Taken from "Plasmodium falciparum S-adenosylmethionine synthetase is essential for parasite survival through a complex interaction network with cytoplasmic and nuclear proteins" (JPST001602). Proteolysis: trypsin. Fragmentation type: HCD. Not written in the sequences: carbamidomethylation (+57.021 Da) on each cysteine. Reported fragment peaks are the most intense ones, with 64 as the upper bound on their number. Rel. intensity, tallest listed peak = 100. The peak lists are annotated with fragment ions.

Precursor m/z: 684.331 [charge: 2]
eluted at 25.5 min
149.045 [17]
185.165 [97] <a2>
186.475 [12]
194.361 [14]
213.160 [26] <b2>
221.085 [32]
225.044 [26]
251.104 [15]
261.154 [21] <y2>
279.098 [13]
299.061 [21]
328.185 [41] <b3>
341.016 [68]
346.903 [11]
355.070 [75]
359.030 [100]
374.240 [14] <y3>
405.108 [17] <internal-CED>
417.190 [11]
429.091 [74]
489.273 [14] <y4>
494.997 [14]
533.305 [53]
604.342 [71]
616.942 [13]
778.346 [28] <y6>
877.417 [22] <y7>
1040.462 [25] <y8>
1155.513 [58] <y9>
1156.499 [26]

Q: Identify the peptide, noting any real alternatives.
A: VLDYVCEDINK
How sure: near certain, 99%

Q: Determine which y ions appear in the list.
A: y2, y3, y4, y6, y7, y8 and y9.